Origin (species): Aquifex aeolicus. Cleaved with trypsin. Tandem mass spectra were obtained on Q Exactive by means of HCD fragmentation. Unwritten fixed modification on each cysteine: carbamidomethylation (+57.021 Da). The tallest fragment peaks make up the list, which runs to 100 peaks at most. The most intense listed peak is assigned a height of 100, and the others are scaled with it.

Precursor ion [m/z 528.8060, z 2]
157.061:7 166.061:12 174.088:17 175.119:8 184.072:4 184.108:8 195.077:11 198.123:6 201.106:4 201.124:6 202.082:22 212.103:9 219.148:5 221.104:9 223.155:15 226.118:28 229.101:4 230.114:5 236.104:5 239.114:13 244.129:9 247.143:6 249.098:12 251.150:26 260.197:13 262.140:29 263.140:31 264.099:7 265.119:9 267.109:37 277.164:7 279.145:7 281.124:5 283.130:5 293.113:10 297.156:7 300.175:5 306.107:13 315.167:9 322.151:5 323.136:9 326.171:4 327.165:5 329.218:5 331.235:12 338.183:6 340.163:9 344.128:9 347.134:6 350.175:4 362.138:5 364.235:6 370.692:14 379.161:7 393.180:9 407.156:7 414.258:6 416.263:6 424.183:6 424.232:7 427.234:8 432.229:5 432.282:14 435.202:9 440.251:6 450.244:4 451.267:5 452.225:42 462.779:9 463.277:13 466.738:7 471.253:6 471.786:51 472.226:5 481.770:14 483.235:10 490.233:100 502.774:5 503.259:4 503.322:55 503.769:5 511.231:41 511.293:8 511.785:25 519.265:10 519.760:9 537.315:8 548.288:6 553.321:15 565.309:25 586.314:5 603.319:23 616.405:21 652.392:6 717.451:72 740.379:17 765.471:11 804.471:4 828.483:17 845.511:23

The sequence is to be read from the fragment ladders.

The neutral mass calculated from the precursor m/z 528.8060 and charge 2+ is 1055.597 Da.

From the C-terminus, the y series, with water plus one proton (19.018) as its origin:
y2 260.197: +241.179 = a gap that fits K + L/I (order open)
y3 331.235: +71.038 = A
y4 432.282: +101.047 = T
y5 503.322: +71.040 = A
y6 616.405: +113.083 = L/I
y7 717.451: +101.046 = T
y8 845.511: +128.060 = Q
From the last y ion to the whole peptide (MH+): 211.09 = a gap that fits N + P (order open)

b ladder, read from the N-terminal end, beginning with a proton (1.007):
b2 212.103: +211.096 = a gap that fits N + P (order open)
b3 340.163: +128.060 = Q

Partial sequence: [211.096]QTLATA[241.179]. L stands for leucine or isoleucine, which have the same mass.

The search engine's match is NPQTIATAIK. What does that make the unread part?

- NP: calculated 211.096, observed 211.096
- IK: calculated 241.179, observed 241.179
Whole peptide: calculated 1055.598 Da, measured 1055.597.

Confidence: 99%
Ion assignments: 717.451 [y7], 503.322 [y5], 471.786 [y9^2+], 226.118 [internal ATA-H2O], 845.511 [y8], 616.405 [y6], 828.483 [y8-NH3], 432.282 [y4], 463.277 [y9-NH3^2+], 260.197 [y2], 331.235 [y3], 195.077 [b2-NH3], 462.779 [y9-H2O^2+], 323.136 [b3-NH3], 244.129 [internal ATA], 212.103 [b2], 340.163 [b3], 511.293 [internal PQTIA], 184.108 [a2], 414.258 [y8-H2O^2+], 424.183 [b4-NH3], 440.251 [internal PQTI], 327.165 [internal PQT], 322.151 [b3-H2O]
Probably co-isolated: NSLHIPMDK [z=2] - 202.082 [b2], 262.140 [y2], 315.167 [b3], 393.180 [y3], 452.225 [b4], 490.233 [y4], 565.309 [b5], 603.319 [y5], 740.379 [y6]